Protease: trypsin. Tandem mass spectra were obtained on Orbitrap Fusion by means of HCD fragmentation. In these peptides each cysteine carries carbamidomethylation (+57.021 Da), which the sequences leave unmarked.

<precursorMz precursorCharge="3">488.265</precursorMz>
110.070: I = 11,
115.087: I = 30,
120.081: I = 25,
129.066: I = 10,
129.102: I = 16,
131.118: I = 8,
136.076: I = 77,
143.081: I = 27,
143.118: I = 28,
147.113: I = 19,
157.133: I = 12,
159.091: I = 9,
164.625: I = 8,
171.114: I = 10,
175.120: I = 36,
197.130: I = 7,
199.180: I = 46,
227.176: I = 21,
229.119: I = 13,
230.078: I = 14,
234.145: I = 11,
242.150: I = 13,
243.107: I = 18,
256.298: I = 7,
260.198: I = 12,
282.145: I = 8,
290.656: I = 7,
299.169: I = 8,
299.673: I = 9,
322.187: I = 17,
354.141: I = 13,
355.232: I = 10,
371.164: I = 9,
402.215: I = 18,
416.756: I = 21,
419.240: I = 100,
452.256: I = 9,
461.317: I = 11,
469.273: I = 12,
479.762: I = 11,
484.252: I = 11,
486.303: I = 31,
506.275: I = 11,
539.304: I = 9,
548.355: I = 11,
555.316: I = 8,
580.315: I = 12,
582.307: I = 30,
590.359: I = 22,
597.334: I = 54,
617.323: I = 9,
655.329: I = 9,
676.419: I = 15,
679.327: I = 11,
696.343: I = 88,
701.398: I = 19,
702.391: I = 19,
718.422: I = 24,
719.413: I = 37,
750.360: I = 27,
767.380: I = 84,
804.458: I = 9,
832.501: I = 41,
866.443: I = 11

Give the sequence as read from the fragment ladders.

For the precursor at m/z 488.265 in charge state 3+, the neutral mass is 1461.773 Da.

Stepping through the y ions from the C-terminus, beginning from water plus a proton (19.018):
y1 175.120: +156.102 = R
y2 322.187: +147.067 = F
y3 419.240: +97.053 = P
y4 582.307: +163.067 = Y
y5 696.343: +114.036 = N
y6 767.380: +71.037 = A
y7 866.443: +99.063 = V
MH+ minus the last y ion: 596.34 = an unresolved gap

b ladder as read from the N-terminus, with a proton (1.007) as the base:
b2 227.176: +226.169 = possibly L/I + L/I
b3 355.232: +128.056 = Q
b4 469.273: +114.041 = N
b5 597.334: +128.061 = Q

Reading, N- to C-terminus: [gap 226.169]QNQVANYPFR (unresolved stretches are given as masses).

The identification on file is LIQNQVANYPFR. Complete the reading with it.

- LI: calculated 226.168, observed 226.169
Peptide mass: 1461.773 Da (calculated).

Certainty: near certain
Fragment annotation:
imm(F) 120.081
imm(Y) 136.076
int. VA-CO 143.118
int. VA 171.114
y1 175.120
a2 199.180
b2 227.176
int. IQ 242.150
int. QN 243.107
int. QVA 299.169
y2 322.187
b3 355.232
int. QNQ 371.164
y3-NH3 402.215
y3 419.240
b4-NH3 452.256
b4 469.273
int. IQNQ 484.252
b5-NH3 580.315
y4 582.307
b5 597.334
y5-NH3 679.327
y5 696.343
y6-NH3 750.360
y6 767.380
y7 866.443